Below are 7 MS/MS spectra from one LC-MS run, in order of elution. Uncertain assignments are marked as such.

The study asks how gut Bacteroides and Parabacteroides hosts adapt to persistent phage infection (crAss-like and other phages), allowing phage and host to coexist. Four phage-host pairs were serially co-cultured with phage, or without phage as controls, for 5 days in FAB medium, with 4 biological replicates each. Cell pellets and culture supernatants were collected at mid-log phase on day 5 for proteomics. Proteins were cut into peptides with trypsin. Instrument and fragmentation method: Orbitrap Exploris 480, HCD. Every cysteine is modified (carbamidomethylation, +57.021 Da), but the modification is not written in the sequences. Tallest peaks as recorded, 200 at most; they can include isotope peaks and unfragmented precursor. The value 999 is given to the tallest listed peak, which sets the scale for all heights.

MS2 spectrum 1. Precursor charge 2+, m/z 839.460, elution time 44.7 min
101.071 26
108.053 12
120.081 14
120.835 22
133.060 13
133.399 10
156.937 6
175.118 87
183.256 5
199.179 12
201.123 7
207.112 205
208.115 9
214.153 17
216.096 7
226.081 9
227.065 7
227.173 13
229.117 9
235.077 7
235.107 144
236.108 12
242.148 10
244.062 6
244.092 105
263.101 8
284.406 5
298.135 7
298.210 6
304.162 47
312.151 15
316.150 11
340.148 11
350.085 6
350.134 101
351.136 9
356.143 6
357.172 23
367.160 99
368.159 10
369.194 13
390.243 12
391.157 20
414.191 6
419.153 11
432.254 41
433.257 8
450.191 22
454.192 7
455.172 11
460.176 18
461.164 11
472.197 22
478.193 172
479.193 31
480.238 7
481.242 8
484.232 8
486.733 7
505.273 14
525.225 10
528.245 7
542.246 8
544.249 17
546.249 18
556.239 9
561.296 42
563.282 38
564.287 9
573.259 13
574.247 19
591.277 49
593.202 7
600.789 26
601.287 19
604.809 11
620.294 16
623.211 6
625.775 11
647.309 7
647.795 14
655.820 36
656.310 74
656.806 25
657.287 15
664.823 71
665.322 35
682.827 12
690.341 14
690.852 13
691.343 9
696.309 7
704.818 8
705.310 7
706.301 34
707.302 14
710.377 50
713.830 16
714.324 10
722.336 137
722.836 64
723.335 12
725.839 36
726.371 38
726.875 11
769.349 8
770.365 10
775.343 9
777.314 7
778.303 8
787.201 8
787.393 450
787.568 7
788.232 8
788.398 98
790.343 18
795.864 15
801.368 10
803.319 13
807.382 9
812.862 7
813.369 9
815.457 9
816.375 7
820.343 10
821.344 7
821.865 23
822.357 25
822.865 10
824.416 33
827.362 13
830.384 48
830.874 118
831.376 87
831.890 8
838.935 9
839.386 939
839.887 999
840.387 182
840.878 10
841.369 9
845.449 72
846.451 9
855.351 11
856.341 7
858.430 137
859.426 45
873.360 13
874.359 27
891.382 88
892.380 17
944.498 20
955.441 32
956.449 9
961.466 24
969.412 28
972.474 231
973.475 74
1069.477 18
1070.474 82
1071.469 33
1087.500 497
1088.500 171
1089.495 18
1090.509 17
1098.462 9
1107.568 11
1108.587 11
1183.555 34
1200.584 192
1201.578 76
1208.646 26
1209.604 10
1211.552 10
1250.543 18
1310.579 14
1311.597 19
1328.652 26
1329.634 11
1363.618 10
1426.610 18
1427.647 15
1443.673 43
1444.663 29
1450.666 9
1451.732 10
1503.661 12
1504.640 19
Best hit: LIATATYVPKN[+0.9840]DKSR (80%); else something unlisted (20%)
Interpreted peaks:
mz,ion
175.118,y1
390.243,y3
505.273,y4
620.294,y5
845.449,y7
944.498,y8
1107.568,y9
604.809,y10^2
690.852,y12^2
1451.732,y13
726.371,y13^2
227.173,b2
298.210,b3
815.457,b8-18
199.179,a2
726.875,y13^2+i
846.451,y7+i

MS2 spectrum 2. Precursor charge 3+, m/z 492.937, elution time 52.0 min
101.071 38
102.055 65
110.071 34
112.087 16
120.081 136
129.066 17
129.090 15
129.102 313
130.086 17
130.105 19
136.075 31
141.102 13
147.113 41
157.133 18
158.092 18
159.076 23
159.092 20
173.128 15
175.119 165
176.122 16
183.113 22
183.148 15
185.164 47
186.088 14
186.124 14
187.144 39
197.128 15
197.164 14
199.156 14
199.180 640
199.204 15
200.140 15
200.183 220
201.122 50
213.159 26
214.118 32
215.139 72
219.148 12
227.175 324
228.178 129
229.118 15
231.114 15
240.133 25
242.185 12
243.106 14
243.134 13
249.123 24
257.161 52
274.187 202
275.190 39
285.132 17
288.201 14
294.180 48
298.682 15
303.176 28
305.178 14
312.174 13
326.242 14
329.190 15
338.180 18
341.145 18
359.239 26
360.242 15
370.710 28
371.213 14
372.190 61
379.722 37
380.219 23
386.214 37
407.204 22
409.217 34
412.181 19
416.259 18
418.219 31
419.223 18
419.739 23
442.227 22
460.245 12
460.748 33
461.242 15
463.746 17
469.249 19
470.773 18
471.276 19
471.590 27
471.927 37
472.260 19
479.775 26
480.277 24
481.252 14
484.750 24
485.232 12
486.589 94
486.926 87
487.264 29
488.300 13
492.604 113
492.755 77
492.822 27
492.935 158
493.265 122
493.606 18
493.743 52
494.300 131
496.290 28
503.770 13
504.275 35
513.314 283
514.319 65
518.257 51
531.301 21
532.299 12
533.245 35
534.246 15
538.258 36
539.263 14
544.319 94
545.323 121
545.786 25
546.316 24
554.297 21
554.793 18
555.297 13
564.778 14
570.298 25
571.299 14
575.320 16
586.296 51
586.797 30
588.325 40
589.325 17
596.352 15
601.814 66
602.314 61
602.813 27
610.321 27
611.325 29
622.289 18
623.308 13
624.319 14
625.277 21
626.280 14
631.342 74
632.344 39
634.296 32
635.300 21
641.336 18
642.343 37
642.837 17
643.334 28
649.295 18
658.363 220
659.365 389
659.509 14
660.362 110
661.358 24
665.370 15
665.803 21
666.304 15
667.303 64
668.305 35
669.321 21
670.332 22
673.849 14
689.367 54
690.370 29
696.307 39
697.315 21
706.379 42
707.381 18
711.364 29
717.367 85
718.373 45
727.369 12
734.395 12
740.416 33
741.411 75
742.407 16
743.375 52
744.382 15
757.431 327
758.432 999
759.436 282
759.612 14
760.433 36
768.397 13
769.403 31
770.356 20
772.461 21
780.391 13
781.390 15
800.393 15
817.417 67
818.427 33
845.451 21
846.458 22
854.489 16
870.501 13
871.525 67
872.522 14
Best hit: RFNIGEKLEDVR isolated at M+1 (99%)
Interpreted peaks:
mz,ion
175.119,y1
274.187,y2
518.257,y4
631.342,y5
418.219,b3
531.301,b4
588.325,b5
717.367,b6
845.451,b7
479.775,b8^2
601.814,b10^2
158.092,y1-17
257.161,y2-17
372.190,y3-17
470.773,b8-18^2
642.343,b11-18^2
689.367,a6
492.604,precursor^3
102.055,E immonium
112.087,R-17 immonium
120.081,F immonium
176.122,y1+i
275.190,y2+i
419.223,b3+i
471.276,b8-18^2+i
480.277,b8^2+i
492.935,precursor^3+i
493.265,precursor^3+2i
532.299,b4+i
589.325,b5+i
602.314,b10^2+i
602.813,b10^2+2i
632.344,y5+i
690.370,a6+i
718.373,b6+i
846.458,b7+i

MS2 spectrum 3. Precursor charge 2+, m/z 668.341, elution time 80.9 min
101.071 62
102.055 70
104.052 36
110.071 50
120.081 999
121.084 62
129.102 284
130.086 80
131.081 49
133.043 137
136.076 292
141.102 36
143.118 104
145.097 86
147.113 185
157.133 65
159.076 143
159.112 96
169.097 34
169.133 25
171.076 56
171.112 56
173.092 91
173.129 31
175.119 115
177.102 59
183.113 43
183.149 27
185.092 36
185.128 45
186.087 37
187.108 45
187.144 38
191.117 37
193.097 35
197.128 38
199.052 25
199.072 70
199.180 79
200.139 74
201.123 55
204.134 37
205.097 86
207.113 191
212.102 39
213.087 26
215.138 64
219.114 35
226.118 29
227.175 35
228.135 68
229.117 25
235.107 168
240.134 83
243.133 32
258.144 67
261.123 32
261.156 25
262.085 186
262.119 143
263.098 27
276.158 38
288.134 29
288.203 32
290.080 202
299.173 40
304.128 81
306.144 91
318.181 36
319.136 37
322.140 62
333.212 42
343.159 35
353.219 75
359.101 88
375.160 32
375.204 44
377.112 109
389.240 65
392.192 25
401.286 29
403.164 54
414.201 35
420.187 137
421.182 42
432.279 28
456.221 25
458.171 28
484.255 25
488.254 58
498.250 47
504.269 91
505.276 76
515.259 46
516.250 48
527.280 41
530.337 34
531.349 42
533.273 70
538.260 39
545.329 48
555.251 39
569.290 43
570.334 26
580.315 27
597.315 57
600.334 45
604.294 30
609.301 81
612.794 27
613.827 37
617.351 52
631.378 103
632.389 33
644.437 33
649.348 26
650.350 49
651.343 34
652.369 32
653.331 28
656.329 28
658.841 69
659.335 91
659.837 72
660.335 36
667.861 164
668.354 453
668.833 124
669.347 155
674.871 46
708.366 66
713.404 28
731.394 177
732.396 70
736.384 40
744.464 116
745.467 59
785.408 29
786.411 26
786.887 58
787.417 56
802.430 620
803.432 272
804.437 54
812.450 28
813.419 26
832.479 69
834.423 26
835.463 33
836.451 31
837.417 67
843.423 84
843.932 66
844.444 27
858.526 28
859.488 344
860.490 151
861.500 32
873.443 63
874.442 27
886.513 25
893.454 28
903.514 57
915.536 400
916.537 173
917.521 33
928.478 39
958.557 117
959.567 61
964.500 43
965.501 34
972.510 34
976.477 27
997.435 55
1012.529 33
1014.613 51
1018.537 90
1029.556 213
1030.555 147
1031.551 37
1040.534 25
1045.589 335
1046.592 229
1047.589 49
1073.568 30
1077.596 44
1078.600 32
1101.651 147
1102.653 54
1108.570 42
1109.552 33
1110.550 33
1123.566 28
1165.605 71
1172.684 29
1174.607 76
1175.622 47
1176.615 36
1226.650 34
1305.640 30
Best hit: CESVDLTEIIR isolated at M+1 (99%)
Interpreted peaks:
mz,ion
175.119,y1
288.203,y2
401.286,y3
631.378,y5
744.464,y6
859.488,y7
958.557,y8
1045.589,y9
290.080,b2
377.112,b3
359.101,b3-18
458.171,b4-18
133.043,a1
262.085,a2
102.055,E immonium
745.467,y6+i
860.490,y7+i
861.500,y7+2i
959.567,y8+i
1046.592,y9+i
1047.589,y9+2i

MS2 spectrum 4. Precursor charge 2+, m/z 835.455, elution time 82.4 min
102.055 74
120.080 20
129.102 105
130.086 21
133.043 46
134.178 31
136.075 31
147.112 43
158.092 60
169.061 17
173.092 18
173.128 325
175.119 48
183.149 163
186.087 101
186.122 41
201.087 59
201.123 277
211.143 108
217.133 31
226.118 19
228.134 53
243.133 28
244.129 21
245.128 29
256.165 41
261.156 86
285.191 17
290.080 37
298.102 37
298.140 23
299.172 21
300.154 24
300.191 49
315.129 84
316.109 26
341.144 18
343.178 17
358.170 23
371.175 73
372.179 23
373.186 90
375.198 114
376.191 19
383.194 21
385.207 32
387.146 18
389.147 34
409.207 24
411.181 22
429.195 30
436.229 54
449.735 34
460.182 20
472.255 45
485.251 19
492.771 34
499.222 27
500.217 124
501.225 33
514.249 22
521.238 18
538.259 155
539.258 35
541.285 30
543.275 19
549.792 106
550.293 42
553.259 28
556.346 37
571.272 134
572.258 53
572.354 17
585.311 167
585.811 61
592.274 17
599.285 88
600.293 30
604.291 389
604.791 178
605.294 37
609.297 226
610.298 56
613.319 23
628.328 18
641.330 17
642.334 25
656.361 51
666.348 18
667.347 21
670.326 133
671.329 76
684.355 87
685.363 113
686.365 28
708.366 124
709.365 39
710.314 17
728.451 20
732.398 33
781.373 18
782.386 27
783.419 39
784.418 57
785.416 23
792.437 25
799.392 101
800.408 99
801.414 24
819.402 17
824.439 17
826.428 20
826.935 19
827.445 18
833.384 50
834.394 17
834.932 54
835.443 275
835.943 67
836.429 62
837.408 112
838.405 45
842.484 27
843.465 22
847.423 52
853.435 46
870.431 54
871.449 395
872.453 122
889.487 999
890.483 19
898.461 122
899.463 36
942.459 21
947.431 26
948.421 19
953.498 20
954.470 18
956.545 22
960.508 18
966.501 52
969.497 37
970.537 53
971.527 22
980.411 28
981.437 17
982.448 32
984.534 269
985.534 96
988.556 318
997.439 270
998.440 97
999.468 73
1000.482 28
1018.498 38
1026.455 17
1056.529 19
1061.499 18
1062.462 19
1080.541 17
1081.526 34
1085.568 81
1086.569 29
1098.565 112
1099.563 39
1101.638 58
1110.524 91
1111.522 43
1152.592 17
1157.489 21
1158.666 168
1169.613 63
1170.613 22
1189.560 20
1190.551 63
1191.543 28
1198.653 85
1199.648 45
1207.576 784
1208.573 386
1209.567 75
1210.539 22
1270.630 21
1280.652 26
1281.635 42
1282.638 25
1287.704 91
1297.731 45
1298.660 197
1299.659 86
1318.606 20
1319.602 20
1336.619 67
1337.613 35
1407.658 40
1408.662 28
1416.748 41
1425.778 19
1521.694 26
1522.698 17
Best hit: PFQVLDQNGVGQLVR (85%); else something unlisted (15%)
Peptide ends: one end was not made by the enzyme
Interpreted peaks:
mz,ion
175.119,y1
572.354,y5
842.484,y8
970.537,y9
1085.568,y10
1198.653,y11
1297.731,y12
1425.778,y13
245.128,b2
373.186,b3
472.255,b4
942.459,b8
1098.565,b10
158.092,y1-17
1080.541,b10-18
1081.526,b10-17
217.133,a2
120.080,F immonium
1086.569,y10+i
1099.563,b10+i
1199.648,y11+i

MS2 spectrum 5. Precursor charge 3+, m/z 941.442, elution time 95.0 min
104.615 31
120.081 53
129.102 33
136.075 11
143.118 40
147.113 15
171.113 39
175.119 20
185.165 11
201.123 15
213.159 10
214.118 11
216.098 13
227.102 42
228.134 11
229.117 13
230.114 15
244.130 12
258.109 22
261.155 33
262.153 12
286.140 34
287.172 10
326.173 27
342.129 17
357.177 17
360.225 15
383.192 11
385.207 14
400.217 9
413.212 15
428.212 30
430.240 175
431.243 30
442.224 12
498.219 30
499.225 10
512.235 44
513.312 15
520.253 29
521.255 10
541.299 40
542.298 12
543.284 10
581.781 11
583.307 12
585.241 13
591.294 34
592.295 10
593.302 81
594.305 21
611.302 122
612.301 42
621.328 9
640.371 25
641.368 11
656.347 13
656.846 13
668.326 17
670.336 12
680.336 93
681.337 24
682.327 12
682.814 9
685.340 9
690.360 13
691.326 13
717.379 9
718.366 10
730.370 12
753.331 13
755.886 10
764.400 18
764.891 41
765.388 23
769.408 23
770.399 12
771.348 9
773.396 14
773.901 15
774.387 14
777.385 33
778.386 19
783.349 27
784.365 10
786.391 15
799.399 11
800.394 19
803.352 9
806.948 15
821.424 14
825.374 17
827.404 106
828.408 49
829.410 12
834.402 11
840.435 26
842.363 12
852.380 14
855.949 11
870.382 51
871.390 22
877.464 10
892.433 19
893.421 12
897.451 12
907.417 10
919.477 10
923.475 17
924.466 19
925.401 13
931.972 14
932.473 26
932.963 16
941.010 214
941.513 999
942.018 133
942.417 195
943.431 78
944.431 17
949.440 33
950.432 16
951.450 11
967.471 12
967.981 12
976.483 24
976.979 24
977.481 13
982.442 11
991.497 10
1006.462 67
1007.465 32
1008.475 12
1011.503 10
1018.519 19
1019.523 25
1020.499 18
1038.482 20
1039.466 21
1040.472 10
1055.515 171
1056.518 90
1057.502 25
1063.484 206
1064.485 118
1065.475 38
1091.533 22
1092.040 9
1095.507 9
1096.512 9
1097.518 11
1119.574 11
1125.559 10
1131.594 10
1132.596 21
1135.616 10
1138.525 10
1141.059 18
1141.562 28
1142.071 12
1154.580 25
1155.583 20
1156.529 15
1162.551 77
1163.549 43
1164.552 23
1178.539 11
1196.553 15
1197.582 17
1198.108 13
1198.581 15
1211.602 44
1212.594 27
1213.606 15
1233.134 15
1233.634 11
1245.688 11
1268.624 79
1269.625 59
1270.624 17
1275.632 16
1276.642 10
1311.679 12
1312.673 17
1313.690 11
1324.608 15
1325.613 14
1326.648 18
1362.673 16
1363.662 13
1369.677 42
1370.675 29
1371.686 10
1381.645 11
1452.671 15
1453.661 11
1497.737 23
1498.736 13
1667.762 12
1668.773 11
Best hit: GLDPEVGDSPAGTGAGATGGVLDFSYPASR isolated at M+1 (99%)
Interpreted peaks:
mz,ion
175.119,y1
262.153,y2
430.240,y4
593.302,y5
680.336,y6
827.404,y7
1055.515,y9
1154.580,y10
1211.602,y11
1268.624,y12
1369.677,y13
685.340,y13^2
1497.737,y15
892.433,y19^2
976.483,y21^2
171.113,b2
286.140,b3
383.192,b4
512.235,b5
611.302,b6
668.326,b7
783.349,b8
870.382,b9
1038.482,b11
1095.507,b12
1196.553,b13
1324.608,b15
1452.671,b17
1667.762,b20
413.212,y4-17
925.401,y8-17
967.471,y21-18^2
1097.518,y24-17^2
852.380,b9-18
949.440,b10-18
1178.539,b13-18
143.118,a2
583.307,a6
185.165,internal VL-28
201.123,internal LD-28
213.159,internal VL
214.118,internal GGV
216.098,internal GTG
227.102,internal PE
229.117,internal LD
230.114,internal AGT
326.173,internal LDP
342.129,internal DPE
385.207,internal GVLD
498.219,internal PEVGD
120.081,F immonium
136.075,Y immonium
431.243,y4+i
499.225,internal PEVGD+i
594.305,y5+i
612.301,b6+i
681.337,y6+i
828.408,y7+i
829.410,y7+2i
871.390,b9+i
967.981,y21-18^2+i
976.979,y21^2+i
977.481,y21^2+2i
1056.518,y9+i
1096.512,b12+i
1155.583,y10+i
1269.625,y12+i
1270.624,y12+2i
1325.613,b15+i
1370.675,y13+i
1371.686,y13+2i
1498.736,y15+i
1668.773,b20+i

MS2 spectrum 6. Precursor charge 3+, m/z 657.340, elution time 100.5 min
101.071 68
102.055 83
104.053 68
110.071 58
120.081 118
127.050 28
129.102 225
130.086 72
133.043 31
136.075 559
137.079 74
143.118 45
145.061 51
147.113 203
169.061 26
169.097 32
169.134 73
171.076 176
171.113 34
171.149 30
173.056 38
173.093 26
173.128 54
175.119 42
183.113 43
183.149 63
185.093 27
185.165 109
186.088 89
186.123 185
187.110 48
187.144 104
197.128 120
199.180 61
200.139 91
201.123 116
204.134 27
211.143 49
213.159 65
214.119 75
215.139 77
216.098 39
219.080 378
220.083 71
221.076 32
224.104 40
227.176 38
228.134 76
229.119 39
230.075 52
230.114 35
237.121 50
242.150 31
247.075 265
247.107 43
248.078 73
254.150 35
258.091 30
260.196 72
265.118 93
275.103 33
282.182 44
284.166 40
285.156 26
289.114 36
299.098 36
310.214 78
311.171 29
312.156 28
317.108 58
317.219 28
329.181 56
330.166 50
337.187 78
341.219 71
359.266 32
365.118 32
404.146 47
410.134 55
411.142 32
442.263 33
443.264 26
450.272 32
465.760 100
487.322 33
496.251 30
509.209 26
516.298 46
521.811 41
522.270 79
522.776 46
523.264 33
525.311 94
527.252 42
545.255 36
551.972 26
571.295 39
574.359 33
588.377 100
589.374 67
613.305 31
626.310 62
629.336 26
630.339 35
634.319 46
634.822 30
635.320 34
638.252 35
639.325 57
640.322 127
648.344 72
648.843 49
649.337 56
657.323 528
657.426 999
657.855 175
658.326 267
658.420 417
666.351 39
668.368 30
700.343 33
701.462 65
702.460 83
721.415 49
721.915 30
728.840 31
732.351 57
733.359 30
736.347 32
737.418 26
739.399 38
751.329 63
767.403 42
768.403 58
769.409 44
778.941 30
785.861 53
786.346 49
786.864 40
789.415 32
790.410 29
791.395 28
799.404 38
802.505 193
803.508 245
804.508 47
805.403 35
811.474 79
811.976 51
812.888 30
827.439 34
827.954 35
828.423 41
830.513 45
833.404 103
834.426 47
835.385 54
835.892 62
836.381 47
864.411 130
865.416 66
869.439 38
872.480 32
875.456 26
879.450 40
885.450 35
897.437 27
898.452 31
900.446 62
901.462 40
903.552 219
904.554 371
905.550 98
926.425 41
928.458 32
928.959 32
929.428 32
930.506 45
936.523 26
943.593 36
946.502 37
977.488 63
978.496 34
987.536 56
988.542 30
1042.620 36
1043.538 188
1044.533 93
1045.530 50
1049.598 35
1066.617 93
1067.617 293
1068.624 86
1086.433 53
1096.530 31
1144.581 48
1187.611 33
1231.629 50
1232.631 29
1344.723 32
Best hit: N[+0.9840]GGSPVILSTPLTSMMVHK (90%)
Interpreted peaks:
mz,ion
147.113,y1
284.166,y2
732.351,y6
833.404,y7
1043.538,y9
522.270,y9^2
1144.581,y10
1231.629,y11
778.941,y14^2
173.056,b2
230.075,b3
317.108,b4
626.310,b7
739.399,b8
129.102,y1-18
130.086,y1-17
928.458,y8-18
299.098,b4-18
145.061,a2
289.114,a4
104.053,M immonium
110.071,H immonium
522.776,y9^2+i
733.359,y6+i
1044.533,y9+i
1045.530,y9+2i
1232.631,y11+i

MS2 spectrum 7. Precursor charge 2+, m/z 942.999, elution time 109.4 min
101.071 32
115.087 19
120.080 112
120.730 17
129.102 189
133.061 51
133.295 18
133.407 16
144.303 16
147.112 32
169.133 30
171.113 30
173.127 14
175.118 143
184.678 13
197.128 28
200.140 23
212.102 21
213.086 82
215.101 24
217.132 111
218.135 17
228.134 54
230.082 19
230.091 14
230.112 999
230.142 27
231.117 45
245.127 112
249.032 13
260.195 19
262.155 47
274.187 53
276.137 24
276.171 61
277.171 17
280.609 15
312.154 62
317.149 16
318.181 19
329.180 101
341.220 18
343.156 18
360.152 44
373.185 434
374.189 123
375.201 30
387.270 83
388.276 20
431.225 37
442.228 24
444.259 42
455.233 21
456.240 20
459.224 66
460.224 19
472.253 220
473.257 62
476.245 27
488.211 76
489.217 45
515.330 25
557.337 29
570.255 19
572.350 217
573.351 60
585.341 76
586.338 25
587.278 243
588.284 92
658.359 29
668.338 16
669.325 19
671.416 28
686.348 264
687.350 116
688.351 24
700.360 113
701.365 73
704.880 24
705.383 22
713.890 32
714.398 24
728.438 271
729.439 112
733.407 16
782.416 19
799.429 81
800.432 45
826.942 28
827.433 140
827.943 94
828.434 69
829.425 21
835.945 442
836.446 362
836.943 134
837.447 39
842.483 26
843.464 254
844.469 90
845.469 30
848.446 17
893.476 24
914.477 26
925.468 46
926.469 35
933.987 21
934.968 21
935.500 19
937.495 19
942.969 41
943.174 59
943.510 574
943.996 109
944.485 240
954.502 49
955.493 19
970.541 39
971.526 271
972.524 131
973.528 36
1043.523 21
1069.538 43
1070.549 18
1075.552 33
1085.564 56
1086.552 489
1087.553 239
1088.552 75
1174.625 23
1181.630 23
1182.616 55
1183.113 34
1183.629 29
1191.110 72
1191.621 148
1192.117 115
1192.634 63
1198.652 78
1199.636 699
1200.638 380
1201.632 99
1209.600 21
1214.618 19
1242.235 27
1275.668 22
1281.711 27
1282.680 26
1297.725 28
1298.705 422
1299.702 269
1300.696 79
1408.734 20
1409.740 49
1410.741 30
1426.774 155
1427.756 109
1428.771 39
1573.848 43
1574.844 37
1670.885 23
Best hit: VDPFQVLDQN[+0.9840]GVGQLVR (99%)
Interpreted peaks:
mz,ion
175.118,y1
274.187,y2
387.270,y3
515.330,y4
572.350,y5
671.416,y6
728.438,y7
843.464,y8
971.526,y9
1086.552,y10
1199.636,y11
1298.705,y12
1426.774,y13
713.890,y13^2
1573.848,y14
1670.885,y15
835.945,y15^2
893.476,y16^2
215.101,b2
312.154,b3
459.224,b4
587.278,b5
686.348,b6
799.429,b7
914.477,b8
954.502,y9-17
1069.538,y10-17
1181.630,y11-18
1182.616,y11-17
1408.734,y13-18
1409.740,y13-17
704.880,y13-18^2
826.942,y15-18^2
827.433,y15-17^2
570.255,b5-17
668.338,b6-18
669.325,b6-17
782.416,b7-17
431.225,a4
658.359,a6
933.987,precursor-18^2
200.140,internal QV-28
213.086,internal DP
217.132,internal PF-28
228.134,internal QV
245.127,internal PF
341.220,internal QVL
360.152,internal DPF
373.185,internal PFQ
375.201,internal FQV
472.253,internal PFQV
488.211,internal DPFQ
585.341,internal PFQVL
700.360,internal PFQVLD
101.071,Q immonium
120.080,F immonium
218.135,internal PF-28+i
374.189,internal PFQ+i
388.276,y3+i
460.224,b4+i
473.257,internal PFQV+i
489.217,internal DPFQ+i
573.351,y5+i
588.284,b5+i
687.350,b6+i
688.351,b6+2i
701.365,internal PFQVLD+i
705.383,y13-18^2+i
729.439,y7+i
800.432,b7+i
836.446,y15^2+i
836.943,y15^2+2i
837.447,y15^2+3i
844.469,y8+i
845.469,y8+2i
972.524,y9+i
973.528,y9+2i
1070.549,y10-17+i
1087.553,y10+i
1088.552,y10+2i
1183.629,y11-17+i
1200.638,y11+i
1201.632,y11+2i
1299.702,y12+i
1300.696,y12+2i
1410.741,y13-17+i
1574.844,y14+i